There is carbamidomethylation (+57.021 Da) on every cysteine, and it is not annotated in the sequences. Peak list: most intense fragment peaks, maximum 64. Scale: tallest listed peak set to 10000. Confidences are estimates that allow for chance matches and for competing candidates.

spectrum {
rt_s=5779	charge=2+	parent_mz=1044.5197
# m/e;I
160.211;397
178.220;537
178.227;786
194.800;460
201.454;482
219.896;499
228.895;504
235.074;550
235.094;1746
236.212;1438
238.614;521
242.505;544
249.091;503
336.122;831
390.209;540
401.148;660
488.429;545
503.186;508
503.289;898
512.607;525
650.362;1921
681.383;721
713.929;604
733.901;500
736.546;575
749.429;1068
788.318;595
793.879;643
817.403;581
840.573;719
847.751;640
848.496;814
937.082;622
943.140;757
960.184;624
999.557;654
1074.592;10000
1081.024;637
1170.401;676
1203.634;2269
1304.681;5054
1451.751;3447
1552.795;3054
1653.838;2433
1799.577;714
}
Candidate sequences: {"SISM(+15.99)TTFTEPEVVFLQSR": "very strong"}
Chemical formula: C92H146N22O31S
Theoretical neutral mass: 2087.0245 Da
From protein: Arf-GAP domain and FG repeat-containing protein 2 (AGFG2, O95081)
Species: Homo sapiens
Observed mass: 2087.025 Da
Stretches of unproven order: S1-M4, P10-E11, Q16-R18
Ion assignments: 390.209 is y3+, 503.289 is y4+, 650.362 is y5+, 749.429 is y6+, 848.496 is y7+, 1074.592 is y9+, 1203.634 is y10+, 1304.681 is y11+, 1451.751 is y12+, 1552.795 is y13+, 1653.838 is y14+, 235.074 is internal SM(+15.99), 249.091 is internal M(+15.99)T, 336.122 is internal SM(+15.99)T

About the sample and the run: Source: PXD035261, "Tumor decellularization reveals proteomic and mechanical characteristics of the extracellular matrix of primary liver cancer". The biological material was derived from Homo sapiens. Proteolysis: trypsin. Mass spectrometer Orbitrap Fusion Lumos, fragmentation HCD.